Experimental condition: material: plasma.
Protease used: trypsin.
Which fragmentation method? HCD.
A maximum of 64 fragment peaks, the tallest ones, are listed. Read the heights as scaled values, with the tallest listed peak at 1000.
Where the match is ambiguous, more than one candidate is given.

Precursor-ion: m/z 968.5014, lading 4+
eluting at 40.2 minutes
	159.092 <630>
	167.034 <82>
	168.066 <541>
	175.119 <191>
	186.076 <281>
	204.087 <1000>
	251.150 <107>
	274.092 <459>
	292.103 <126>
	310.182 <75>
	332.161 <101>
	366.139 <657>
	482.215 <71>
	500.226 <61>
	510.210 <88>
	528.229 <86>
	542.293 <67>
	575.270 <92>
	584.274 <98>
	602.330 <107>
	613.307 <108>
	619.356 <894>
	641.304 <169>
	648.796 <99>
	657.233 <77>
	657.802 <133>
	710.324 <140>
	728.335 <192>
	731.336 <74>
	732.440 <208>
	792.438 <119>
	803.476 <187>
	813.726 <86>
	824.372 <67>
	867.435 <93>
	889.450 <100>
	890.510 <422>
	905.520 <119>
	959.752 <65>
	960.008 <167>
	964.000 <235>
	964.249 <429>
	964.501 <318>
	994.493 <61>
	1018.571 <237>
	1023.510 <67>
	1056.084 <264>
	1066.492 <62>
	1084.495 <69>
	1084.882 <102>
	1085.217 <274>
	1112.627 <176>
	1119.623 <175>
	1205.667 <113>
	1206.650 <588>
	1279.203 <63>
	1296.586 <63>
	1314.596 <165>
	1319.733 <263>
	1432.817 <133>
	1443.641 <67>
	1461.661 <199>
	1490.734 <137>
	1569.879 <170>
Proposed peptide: EGFGHLSPTGTTEFWLGNEKIHLISTQSAIPYALR - 0.99
Formula: C177H268N46O52 | Cleavages seen: 17 of 34 | Measured neutral mass: 3869.976 Da
Peak labels:
y1 +R 175.119
y5 619.356
y5²⁺ 310.182
y6 +I 732.440
y7 +A 803.476
y8 +S 890.510
y9 +Q 1018.571
y10 +T 1119.623
y11 +S 1206.650
y12 +I 1319.733
y13 +L 1432.817
y14 +H 1569.879
y19²⁺ 1056.084
y20²⁺ +L 1112.627
y21²⁺ +W 1205.667
y22²⁺ +F 1279.203
b6 641.304
b7 +S 728.335
b13 1314.596
b13²⁺ 657.802
b14 +F 1461.661
b14²⁺ 731.336
b15²⁺ +W 824.372
b22³⁺ 813.726
b27³⁺ 994.493
b28³⁺ +S 1023.510
b30³⁺ +AI 1084.882
y5-NH3 602.330
b5-H2O 510.210
b7-H2O 710.324
b11-H2O 1066.492
b12-H2O²⁺ 584.274
b13-H2O 1296.586
b13-H2O²⁺ 648.796
a6 613.307
parent-H2O⁴⁺ 964.000
parent-NH3⁴⁺ 964.249
int(HL) 251.150
int(PYA) 332.161
imm. W 159.092
parent-NH3⁴⁺ isotope 964.501
b30³⁺ isotope 1085.217